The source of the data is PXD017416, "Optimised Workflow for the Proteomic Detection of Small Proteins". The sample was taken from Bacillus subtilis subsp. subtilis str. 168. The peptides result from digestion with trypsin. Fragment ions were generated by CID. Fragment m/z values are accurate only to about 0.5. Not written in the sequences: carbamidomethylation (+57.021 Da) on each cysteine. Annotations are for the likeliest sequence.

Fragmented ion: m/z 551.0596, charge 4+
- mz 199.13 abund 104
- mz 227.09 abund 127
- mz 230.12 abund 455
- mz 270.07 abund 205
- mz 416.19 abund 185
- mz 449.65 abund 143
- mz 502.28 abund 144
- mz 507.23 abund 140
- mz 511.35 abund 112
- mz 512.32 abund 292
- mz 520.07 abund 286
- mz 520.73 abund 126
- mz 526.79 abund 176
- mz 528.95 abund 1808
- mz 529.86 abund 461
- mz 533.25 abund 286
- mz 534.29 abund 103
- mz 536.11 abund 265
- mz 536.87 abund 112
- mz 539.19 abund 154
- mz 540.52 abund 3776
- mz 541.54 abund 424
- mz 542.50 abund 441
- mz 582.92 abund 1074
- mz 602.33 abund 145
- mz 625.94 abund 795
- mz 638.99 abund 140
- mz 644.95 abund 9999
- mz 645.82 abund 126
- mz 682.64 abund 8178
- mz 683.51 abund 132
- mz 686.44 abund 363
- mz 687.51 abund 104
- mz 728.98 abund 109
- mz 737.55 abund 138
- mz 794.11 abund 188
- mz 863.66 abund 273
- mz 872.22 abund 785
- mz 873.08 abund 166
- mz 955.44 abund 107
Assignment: not identified
Observed mass: 2200.209 Da